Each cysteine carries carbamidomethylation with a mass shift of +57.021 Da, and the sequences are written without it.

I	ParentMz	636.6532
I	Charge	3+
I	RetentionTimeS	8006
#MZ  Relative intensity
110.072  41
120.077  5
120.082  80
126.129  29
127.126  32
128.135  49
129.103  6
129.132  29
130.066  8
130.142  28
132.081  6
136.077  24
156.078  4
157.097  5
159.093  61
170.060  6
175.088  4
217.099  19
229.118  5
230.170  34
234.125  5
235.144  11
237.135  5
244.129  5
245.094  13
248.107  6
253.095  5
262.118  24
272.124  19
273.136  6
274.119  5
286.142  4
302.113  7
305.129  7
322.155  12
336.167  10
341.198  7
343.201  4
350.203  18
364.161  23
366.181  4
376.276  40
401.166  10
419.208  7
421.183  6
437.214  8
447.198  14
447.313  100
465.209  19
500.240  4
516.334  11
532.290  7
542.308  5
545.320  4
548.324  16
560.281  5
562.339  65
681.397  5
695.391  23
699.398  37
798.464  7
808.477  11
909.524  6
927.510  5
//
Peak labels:
  262.118 b2
  129.103 y1-H2O
  245.094 b2-NH3
  234.125 a2
  272.124 int(VDG)
  286.142 int(GVE)
  401.166 int(DGVE)
  110.072 immonium H
  120.082 immonium F
  136.077 immonium Y
  159.093 immonium W
First choice: FNWYVDGVEVHNAKTK as its M+1 isotope
Match confidence: 40%
Alternatives: WIHEAKAVRAHMESDK (5%); none of these (55%)
Neutral mass: 1906.938 Da (M+1 peak)

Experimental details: Sampled organism(s): Homo sapiens. Proteolytic enzyme: trypsin. How were the ions fragmented? By HCD.